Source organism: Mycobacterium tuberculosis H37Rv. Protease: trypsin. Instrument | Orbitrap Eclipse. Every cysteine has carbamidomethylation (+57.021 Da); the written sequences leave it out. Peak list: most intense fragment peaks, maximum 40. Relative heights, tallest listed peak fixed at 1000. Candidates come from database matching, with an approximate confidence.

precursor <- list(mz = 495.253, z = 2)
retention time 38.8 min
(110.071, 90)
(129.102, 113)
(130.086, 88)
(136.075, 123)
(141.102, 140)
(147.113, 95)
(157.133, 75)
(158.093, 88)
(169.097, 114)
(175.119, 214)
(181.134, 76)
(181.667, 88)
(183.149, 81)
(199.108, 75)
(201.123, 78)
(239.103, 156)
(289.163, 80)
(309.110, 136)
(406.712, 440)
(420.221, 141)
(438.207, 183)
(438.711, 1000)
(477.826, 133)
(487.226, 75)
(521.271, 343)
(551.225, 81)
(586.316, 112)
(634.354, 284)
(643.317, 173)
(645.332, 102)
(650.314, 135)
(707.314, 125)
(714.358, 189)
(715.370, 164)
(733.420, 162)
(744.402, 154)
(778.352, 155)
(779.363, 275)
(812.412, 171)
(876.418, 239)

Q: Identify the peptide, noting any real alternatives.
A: IPEEM[+15.9949]NLK (99%)

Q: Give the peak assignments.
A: [(129.102, "y(1)-H2O"), (130.086, "y(1)-NH3"), (147.113, "y(1)"), (183.149, "a(2)"), (406.712, "y(7)-CH4SO++"), (438.711, "y(7)++"), (521.271, "y(4)"), (586.316, "y(5)-CH4SO"), (650.314, "y(5)"), (779.363, "y(6)"), (812.412, "y(7)-CH4SO"), (876.418, "y(7)")]